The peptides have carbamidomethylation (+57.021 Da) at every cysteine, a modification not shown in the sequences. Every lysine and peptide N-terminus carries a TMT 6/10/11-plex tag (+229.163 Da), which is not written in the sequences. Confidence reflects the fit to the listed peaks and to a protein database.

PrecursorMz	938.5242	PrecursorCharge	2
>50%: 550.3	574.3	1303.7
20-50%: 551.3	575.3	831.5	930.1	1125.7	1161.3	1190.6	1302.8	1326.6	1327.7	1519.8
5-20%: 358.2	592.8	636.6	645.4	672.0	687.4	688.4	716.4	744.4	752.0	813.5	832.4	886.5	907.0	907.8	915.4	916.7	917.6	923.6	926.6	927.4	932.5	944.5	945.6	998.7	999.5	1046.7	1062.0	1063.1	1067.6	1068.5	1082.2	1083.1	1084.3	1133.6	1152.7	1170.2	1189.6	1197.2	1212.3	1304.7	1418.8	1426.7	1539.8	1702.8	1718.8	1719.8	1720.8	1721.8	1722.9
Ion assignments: 358.2 is b1, 550.3 is y4, 574.3 is b3, 575.3 is b3 iso1, 687.4 is b4, 688.4 is b4 iso1, 716.4 is a5, 744.4 is b5, 813.5 is b6-H2O, 831.5 is b6, 926.6 is b7-H2O, 927.4 is b7-H2O iso1, 932.5 is y8, 944.5 is b7, 1189.6 is y11, 1302.8 is y12, 1326.6 is b11
Top candidate: QTDLGSLPVADVLYR, probability 0.99
PTMs: only the fixed ones
Calculated mass: 1875.0305 Da
Precursor error: +1.8 ppm
Explained intensity: 33%
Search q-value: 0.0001
Protein: Isoform 5 of Probable E3 ubiquitin-protein ligase HECTD4 (HECTD4, Q9Y4D8-5)
Taxon: Homo sapiens

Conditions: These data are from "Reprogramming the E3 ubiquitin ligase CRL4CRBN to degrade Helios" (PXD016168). Material from Homo sapiens was analysed. Recorded for this sample: run type: fraction series; strain: Jurkat; material: cells; health: T-cell acute lymphoblastic leukemia cell line; time: 4 hours; tmt channels: vehicle (DMSO) x3, ALV1 1 µM, ALV2 1 µM; fraction: 3. Protein cleavage by trypsin. Instrument: Orbitrap Fusion Lumos (fragmentation by CID). Fragment tolerance: 0.5 m/z.